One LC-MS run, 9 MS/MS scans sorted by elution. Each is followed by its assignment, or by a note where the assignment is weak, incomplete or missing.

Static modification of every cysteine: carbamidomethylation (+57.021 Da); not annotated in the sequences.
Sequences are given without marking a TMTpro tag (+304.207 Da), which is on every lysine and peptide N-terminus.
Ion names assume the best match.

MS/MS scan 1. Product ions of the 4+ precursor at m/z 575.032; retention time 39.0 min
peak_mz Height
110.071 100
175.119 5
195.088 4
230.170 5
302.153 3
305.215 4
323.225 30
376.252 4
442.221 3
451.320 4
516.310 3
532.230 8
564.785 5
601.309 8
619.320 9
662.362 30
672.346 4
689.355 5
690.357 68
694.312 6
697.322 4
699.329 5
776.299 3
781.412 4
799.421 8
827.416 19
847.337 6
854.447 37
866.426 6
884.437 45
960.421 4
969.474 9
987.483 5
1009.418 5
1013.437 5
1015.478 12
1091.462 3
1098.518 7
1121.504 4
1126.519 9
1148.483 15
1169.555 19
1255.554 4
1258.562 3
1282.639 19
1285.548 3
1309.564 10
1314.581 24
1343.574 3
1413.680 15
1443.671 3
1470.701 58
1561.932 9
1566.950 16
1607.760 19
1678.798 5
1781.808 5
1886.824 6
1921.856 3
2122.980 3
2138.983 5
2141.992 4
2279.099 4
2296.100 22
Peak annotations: no ion series assigned
Candidate: no confident match
Measured neutral mass: 2296.099 Da

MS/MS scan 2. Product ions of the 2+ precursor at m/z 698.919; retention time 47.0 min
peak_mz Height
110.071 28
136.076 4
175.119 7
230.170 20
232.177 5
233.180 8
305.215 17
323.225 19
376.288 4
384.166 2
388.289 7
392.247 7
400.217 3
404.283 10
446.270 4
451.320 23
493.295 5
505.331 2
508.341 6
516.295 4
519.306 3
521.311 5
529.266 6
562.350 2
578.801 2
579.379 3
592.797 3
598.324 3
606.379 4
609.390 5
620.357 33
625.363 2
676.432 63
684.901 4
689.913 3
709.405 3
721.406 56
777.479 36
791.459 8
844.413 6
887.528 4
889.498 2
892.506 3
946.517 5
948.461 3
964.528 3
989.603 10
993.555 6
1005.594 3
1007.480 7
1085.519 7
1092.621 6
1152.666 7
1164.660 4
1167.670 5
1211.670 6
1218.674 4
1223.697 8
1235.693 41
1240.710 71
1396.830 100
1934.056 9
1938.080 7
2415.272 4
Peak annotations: 451.320 is y1 +K, 579.379 is y2 +Q, 676.432 is y3 +P, 791.459 is y4 +D, 1005.594 is y6 +TL, 392.247 is b1 +S, 493.295 is b2 +T, 606.379 is b3 +L, 721.406 is b4 +D, 946.517 is b6 +PQ, 562.350 is y2-NH3, 689.913 is precursor-H2O++, 1396.830 is precursor, 305.215 is whole tag
Candidate: STLDPQK
Est. probability: 85%
Measured neutral mass: 1395.823 Da

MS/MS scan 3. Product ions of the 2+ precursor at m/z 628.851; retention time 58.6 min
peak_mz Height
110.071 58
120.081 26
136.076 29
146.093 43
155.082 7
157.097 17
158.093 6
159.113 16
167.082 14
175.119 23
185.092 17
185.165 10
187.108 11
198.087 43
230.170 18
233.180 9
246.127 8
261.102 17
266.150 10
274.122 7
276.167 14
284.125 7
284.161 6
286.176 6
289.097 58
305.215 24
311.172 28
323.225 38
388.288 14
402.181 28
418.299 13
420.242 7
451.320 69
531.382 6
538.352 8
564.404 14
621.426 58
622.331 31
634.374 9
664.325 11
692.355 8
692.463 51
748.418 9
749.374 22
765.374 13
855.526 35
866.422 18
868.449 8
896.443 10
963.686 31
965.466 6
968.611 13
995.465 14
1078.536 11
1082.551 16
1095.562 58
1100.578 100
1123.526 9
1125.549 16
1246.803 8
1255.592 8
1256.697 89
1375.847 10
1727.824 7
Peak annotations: no ion series assigned
Candidate: not identified
Measured neutral mass: 1255.687 Da

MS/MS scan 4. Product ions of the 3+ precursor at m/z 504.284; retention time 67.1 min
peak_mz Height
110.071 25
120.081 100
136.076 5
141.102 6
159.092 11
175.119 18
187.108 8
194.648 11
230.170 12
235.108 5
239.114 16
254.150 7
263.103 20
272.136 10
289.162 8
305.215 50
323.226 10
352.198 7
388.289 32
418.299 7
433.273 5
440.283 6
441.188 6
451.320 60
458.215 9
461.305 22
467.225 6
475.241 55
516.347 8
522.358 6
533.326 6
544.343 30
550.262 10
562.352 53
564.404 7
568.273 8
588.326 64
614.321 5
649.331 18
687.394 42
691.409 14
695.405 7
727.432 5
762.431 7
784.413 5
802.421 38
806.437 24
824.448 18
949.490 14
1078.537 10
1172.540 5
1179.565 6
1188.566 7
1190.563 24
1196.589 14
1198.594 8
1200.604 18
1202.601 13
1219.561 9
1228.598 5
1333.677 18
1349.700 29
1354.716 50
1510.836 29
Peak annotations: no ion series assigned
Candidate: no peptide assigned
Measured neutral mass: 1509.830 Da

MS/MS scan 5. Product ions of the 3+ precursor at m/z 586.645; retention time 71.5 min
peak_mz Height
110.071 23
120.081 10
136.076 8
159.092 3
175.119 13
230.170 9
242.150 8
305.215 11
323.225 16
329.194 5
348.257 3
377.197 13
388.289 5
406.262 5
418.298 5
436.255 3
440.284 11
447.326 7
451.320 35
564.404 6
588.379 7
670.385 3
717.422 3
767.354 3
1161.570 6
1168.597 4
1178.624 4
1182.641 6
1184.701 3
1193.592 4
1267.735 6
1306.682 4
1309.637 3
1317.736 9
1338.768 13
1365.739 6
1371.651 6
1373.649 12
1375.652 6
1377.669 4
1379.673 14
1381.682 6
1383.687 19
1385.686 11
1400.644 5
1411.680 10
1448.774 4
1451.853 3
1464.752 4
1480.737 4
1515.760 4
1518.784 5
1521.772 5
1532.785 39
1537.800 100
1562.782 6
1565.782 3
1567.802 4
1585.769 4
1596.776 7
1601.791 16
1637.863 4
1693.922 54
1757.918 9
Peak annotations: no ion series assigned
Candidate: not identified
Measured neutral mass: 1756.913 Da

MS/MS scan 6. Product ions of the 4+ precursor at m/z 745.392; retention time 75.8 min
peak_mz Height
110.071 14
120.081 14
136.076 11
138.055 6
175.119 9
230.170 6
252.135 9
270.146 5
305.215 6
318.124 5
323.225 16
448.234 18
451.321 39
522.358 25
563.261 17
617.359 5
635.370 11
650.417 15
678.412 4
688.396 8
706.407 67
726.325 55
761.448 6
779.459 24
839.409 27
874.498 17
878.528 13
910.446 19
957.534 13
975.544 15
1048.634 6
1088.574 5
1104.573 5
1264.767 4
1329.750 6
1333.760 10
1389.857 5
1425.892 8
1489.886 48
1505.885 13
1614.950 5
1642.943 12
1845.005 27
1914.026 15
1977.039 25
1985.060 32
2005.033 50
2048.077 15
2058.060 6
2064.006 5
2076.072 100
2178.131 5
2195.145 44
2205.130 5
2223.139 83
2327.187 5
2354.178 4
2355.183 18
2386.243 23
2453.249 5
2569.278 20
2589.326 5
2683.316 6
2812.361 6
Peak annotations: 451.321 is y1 +K, 522.358 is y2 +A, 650.417 is y3 +Q, 779.459 is y4 +E, 878.528 is y5 +V, 1048.634 is y7 +GL, 635.370 is b3 +QTT, 706.407 is b4 +A, 874.498 is b6 +PA, 975.544 is b7 +T, 761.448 is y4-H2O, 617.359 is b3-H2O, 688.396 is b4-H2O, 957.534 is b7-H2O, 1104.573 is b8-H2O, 678.412 is a4, 252.135 is internal TAP-H2O, 270.146 is internal TAP, 305.215 is whole tag
Candidate: QTTAPATM(ox)STAASGTTMGLVEQAK via the M+1 peak
Est. probability: 90%
Measured neutral mass: 2977.539 Da (M+1 peak)

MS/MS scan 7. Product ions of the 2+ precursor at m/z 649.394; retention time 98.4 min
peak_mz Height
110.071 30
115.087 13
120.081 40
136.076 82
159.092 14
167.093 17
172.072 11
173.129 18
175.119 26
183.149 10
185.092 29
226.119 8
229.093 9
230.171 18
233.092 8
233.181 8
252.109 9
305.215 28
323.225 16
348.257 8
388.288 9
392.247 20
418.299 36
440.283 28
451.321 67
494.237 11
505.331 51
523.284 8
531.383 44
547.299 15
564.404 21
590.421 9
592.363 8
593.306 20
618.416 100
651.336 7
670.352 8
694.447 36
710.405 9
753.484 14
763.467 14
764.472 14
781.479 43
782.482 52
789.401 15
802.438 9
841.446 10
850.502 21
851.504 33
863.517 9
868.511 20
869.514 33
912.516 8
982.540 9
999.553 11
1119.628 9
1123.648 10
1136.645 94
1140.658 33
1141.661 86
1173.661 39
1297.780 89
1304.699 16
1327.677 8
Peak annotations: 175.119 is y1 +R, 392.247 is b1 +S, 592.363 is b3 +SL, 863.517 is b6 +TLG, 1297.780 is precursor, 120.081 is Imm-F, 305.215 is whole tag
Candidate: SSLTLGLFR
Est. probability: 35%
Close rivals: LYISQTLR, probability 5%; SSLISALFR, probability 5%
Measured neutral mass: 1296.773 Da

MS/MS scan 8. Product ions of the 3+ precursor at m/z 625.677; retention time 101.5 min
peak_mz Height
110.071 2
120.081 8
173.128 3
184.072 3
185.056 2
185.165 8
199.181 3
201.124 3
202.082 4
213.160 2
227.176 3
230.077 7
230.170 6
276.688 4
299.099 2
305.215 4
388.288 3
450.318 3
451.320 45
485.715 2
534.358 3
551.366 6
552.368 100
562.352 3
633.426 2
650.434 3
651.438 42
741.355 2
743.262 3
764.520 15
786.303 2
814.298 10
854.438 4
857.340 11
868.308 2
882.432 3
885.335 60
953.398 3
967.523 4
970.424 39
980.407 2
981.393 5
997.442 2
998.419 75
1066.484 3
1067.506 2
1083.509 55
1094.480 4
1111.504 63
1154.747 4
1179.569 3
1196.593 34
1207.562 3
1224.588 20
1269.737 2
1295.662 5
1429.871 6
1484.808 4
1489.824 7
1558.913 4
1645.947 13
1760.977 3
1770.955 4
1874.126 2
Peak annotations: no ion series assigned
Candidate: unidentified
Measured neutral mass: 1874.009 Da

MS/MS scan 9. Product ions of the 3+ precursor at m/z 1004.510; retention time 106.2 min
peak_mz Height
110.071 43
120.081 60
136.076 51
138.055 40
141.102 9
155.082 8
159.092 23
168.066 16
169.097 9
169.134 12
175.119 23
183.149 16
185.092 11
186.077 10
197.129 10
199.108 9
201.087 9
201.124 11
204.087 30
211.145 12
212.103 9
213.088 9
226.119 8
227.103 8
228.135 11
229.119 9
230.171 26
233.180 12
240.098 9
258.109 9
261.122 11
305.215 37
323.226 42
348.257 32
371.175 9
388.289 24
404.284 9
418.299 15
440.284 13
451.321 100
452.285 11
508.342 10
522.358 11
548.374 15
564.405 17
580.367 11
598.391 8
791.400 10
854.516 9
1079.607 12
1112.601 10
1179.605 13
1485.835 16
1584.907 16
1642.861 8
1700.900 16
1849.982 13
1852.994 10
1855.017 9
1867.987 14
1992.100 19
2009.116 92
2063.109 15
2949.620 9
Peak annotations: no ion series assigned
Candidate: unknown
Measured neutral mass: 3010.508 Da

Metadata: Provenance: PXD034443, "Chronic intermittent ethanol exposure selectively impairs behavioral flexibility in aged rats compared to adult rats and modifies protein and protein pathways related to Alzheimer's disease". The biological source of the sample is Rattus norvegicus. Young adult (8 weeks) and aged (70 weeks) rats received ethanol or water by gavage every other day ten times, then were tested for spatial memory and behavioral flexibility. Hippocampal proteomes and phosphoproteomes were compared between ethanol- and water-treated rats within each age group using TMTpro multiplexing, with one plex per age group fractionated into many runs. The sample: material: hippocampus; time: young adult (8 weeks old at start); tmt mix: ethanol gavage and water gavage rats; fraction: 2. The protease here was trypsin. The peptides were measured on Q Exactive HF.